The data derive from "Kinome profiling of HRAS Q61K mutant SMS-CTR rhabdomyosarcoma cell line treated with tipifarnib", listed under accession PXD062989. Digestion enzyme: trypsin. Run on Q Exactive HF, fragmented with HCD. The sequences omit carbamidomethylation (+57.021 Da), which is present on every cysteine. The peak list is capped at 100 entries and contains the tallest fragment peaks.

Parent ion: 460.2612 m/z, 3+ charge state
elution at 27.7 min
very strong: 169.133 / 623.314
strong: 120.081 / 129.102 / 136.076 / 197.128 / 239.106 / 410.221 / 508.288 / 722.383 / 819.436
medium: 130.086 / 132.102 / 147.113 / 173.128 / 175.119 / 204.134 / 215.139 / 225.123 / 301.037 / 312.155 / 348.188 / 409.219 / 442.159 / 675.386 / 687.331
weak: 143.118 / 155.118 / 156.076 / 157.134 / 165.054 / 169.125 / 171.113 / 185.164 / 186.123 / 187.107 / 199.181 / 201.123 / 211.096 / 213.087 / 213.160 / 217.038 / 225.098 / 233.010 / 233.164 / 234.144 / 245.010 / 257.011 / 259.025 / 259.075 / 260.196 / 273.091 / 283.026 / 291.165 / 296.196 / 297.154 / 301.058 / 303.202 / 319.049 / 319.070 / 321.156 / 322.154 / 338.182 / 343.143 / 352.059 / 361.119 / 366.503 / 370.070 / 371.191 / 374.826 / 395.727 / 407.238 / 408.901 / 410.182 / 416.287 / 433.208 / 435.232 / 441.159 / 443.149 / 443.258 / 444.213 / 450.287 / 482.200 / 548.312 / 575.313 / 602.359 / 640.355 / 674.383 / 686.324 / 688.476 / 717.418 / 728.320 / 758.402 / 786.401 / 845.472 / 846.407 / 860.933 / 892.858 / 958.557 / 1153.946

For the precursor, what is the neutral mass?
1377.762 Da, obtained as 3 × (m/z − 1.00728).

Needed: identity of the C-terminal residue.
Lysine, symbol K.

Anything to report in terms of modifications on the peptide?
No, none.

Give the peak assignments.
{"147.11": "y1", "204.13": "y2", "303.20": "y3", "416.29": "y4", "717.42": "y7", "845.47": "y8", "958.56": "y9", "548.31": "y10 2+", "640.36": "y12 2+", "197.13": "b2", "129.10": "y1-H2O", "130.09": "y1-NH3", "186.12": "y2-H2O", "187.11": "y2-NH3", "169.13": "a2", "322.15": "internal-PSH", "338.18": "internal-SHL", "435.23": "internal-PSHL"}

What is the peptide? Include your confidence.
VPSHLQAETLVGK
Posterior probability: 0.99
Alternative assignments: none found

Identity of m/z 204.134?
The peak at m/z 204.134 is y2: the last 2 residues (GK), charge 1+.

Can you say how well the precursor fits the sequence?
Theory gives m/z 460.2611; the error is then +0.1 ppm.

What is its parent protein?
Desmocollin-1 (DSC1, Q08554), residues 37 to 49.

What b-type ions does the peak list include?
b2.